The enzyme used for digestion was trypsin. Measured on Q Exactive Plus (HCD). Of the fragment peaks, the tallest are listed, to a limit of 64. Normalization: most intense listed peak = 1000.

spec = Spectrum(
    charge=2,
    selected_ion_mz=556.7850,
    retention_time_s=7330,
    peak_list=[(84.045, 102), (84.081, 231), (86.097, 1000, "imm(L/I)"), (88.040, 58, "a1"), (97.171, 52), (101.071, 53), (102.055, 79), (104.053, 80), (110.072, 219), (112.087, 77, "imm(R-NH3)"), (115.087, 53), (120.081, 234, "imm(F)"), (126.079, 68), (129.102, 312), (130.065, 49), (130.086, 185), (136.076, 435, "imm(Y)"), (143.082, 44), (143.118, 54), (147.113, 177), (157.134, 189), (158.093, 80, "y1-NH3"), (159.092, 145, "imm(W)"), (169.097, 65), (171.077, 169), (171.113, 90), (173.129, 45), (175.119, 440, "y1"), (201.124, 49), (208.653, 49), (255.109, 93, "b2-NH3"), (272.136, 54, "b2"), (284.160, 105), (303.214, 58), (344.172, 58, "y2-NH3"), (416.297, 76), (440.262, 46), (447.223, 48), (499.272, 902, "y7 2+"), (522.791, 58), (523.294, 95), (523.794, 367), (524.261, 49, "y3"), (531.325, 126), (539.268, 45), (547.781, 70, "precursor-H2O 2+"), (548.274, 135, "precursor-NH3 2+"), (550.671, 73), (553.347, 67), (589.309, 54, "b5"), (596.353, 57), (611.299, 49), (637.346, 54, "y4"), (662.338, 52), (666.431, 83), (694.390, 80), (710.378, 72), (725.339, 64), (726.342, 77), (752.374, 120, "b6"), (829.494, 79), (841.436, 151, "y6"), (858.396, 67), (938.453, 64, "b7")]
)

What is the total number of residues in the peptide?
Length: 8 residues.

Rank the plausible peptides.
DRGFIYWR
Certainty: 0.99

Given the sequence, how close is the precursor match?
Since the calculated m/z is 556.7854, the error works out to -0.8 ppm.

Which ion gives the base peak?
m/z 86.097 is labelled imm(L/I), which refers to the immonium ion of leucine or isoleucine.